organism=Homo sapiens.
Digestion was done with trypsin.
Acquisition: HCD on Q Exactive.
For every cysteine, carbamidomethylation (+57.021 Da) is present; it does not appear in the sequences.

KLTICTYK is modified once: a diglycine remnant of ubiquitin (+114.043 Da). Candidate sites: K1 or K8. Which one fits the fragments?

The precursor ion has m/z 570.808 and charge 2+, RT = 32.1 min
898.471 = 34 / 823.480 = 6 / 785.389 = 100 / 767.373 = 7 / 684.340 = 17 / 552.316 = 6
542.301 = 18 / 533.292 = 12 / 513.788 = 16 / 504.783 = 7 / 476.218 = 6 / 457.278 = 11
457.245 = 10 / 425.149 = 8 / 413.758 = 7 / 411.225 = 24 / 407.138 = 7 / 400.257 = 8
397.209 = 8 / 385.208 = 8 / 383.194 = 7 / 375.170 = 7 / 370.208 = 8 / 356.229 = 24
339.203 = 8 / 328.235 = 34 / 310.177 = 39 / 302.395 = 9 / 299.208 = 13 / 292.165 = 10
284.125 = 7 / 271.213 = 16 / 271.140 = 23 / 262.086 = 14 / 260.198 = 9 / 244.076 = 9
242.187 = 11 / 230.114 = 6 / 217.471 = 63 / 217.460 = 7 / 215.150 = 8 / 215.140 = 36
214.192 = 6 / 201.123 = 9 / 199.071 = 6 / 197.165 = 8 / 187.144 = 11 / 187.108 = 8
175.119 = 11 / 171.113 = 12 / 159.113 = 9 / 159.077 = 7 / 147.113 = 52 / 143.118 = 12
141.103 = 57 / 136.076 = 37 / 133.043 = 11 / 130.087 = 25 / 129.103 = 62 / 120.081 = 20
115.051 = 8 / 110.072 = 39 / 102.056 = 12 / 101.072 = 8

y1 at 147.113, y2 at 310.177 and y6 at 785.389 can be matched with the modification on K1, but not with it on K8. Site assignment: K1 (K[+114.0429]LTICTYK).

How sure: confident
Peaks accounted for: 147.113: y1, 310.177: y2, 411.225: y3, 684.340: y5, 785.389: y6, 898.471: y7, 356.229: b2, 457.278: b3, 129.103: y1-H2O, 130.087: y1-NH3, 292.165: y2-H2O, 767.373: y6-H2O, 339.203: b2-NH3, 215.150: a1, 328.235: a2, 375.170: internal TIC, 407.138: internal CTY-H2O, 425.149: internal CTY, 476.218: internal TICT, 133.043: imm C(cam), 136.076: imm Y